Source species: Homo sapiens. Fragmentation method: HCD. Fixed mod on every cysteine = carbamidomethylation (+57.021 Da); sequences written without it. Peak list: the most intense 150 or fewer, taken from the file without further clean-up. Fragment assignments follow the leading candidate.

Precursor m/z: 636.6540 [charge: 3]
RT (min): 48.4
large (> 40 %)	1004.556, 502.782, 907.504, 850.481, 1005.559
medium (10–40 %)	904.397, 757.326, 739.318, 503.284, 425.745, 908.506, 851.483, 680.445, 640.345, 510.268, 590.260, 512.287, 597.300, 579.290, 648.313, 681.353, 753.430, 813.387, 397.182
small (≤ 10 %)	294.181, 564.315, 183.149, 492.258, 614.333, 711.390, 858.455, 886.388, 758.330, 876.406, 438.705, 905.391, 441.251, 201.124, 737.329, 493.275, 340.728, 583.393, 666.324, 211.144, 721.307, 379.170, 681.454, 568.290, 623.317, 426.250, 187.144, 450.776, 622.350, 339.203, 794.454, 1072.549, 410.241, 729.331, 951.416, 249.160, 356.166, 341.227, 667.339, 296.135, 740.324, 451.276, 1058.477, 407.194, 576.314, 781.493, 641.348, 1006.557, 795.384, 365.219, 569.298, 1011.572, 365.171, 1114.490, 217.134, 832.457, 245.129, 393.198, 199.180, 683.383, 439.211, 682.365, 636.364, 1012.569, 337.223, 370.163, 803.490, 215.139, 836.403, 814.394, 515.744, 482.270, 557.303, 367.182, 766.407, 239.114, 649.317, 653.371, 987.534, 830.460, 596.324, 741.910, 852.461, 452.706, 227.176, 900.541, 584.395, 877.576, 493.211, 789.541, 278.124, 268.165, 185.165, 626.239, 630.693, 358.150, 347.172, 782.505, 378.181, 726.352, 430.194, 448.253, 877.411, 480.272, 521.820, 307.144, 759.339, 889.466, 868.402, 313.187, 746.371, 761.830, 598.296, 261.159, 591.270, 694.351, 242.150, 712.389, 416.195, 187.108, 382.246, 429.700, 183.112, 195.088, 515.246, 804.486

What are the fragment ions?
294.181 = y(2), 441.251 = y(3), 512.287 = y(4), 640.345 = y(5), 753.430 = y(6), 850.481 = y(7), 425.745 = y(7)++, 907.504 = y(8), 1004.556 = y(9), 502.782 = y(9)++, 576.314 = y(10)++, 296.135 = b(3), 397.182 = b(4), 510.268 = b(5), 597.300 = b(6), 757.326 = b(7), 379.170 = b(7)++, 904.397 = b(8), 452.706 = b(8)++, 1058.477 = b(10), 623.317 = y(5)-NH3, 987.534 = y(9)-NH3, 278.124 = b(3)-H2O, 492.258 = b(5)-H2O, 579.290 = b(6)-H2O, 739.318 = b(7)-H2O, 370.163 = b(7)-H2O++, 886.388 = b(8)-H2O, 482.270 = a(5), 729.331 = a(7), 876.406 = a(8), 183.112 = internal LS-H2O, 183.149 = internal PL-CO, 187.144 = internal TL-CO, 201.124 = internal LS, 211.144 = internal PL, 215.139 = internal TL, 217.134 = internal FP-CO, 239.114 = internal HT, 242.150 = internal LQ, 245.129 = internal FP, 268.165 = internal GPL, 313.187 = internal LQA, 339.203 = internal PLQ, 347.172 = internal QAF, 365.219 = internal PGPL, 410.241 = internal PLQA, 493.275 = internal PGPLQ, 564.315 = internal PGPLQA, 426.250 = y(7)++ isotope, 503.284 = y(9)++ isotope, 641.348 = y(5) isotope, 740.324 = b(7)-H2O isotope, 758.330 = b(7) isotope, 759.339 = b(7) 2nd isotope, 851.483 = y(7) isotope, 877.411 = a(8) isotope, 908.506 = y(8) isotope, 1005.559 = y(9) isotope, 1006.557 = y(9) 2nd isotope

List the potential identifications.
ASHTLSCFPGPLQAFFK (confident, 99%)

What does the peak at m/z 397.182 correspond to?
The peak at m/z 397.182 is assigned to b(4), which represents the first 4 residues (ASHT), charge 1+.

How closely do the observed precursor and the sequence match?
Calculated m/z 636.6539 implies an error of +0.1 ppm.

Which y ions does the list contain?
y2, y3, y4, y5, y6, y7, y8, y9 and y10.

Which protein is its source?
Mediator of RNA polymerase II transcription subunit 23 (MED23, Q9ULK4), residues 728 to 744.